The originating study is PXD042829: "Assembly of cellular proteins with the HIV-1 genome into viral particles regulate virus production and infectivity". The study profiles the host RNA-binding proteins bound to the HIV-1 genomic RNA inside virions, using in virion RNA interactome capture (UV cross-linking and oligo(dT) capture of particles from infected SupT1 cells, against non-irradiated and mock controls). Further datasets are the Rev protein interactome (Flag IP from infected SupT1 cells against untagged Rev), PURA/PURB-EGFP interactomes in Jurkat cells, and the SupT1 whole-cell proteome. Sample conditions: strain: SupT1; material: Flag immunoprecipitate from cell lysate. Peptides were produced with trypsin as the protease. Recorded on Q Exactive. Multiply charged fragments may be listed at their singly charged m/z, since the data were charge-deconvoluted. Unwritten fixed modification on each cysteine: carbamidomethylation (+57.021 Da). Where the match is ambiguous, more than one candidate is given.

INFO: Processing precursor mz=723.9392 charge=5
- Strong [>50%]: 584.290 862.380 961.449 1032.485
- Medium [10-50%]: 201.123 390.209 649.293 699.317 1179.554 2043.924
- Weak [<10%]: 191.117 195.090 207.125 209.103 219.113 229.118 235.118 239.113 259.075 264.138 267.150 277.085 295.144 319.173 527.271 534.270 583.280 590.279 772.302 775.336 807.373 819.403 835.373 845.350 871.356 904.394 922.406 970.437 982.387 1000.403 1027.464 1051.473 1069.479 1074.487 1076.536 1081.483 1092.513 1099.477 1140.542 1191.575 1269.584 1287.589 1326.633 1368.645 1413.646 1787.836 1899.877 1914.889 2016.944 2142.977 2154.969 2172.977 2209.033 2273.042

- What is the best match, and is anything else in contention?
  VEM[Oxidation]EDAHTAVVGIPHGLEDWSFFAVYDGHAGSR
Confidence: 0.99

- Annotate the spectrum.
  191.12 (FA-CO internal) | 201.12 (a2) | 207.13 (PH-CO internal) | 209.10 (AH internal) | 219.11 (FA internal) | 229.12 (b2) | 235.12 (PH internal) | 239.11 (HT internal) | 259.08 (EM[Oxidation]-H2O internal) | 264.14 (y5²⁺) | 267.15 (FF-CO internal) | 277.09 (EM[Oxidation] internal) | 295.14 (FF internal) | 319.17 (y3) | 390.21 (y4) | 527.27 (y5) | 534.27 (PHGLE internal) | 584.29 (y6) | 590.28 (y11²⁺) | 649.29 (PHGLED internal) | 699.32 (y7) | 845.35 (y8-NH3) | 862.38 (y8) | 922.41 (y16²⁺) | 961.45 (y9) | 970.44 (y17-NH3²⁺) | 982.39 (b9-H2O) | 1000.40 (b9) | 1032.49 (y10) | 1099.48 (b10) | 1179.55 (y11) | 1326.63 (y12) | 1368.65 (b13) | 1413.65 (y13) | 2016.94 (b19)

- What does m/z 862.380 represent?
  m/z 862.380 = y8; the last 8 residues (YDGHAGSR), charge 1+.

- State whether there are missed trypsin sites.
  No missed sites.

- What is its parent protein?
  Protein phosphatase 1B (PPM1B, O75688), residues 34 to 66.